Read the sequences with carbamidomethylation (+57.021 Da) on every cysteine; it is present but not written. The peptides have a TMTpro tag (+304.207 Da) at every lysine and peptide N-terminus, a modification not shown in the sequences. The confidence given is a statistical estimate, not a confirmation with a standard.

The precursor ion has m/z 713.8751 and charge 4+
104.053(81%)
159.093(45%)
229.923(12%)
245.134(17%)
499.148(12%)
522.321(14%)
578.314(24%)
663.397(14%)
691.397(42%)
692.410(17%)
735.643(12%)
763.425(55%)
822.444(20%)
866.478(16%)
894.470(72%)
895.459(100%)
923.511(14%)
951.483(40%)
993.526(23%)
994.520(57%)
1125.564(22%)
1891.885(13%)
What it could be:
- GESLMEWAENVMQIHADRK (90%)
Theoretical neutral mass: 2851.4606 Da
Mass error: +3.7 ppm
Share of listed intensity explained: 37%
Cleavages seen: 5 of 18
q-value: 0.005
Protein's organism: Mus musculus
Measured neutral mass: 2851.471 Da
Peak assignments:
522.321	y6^2+
578.314	b3
691.397	b4
822.444	b5
951.483	b6
104.053	imm. M
159.093	imm. W

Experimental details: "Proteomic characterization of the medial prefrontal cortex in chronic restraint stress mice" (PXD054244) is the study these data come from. The material is from Mus musculus. Recorded for this sample: material: medial prefrontal cortex. The peptides come from proteins digested with trypsin. These spectra were measured on Orbitrap Fusion Lumos.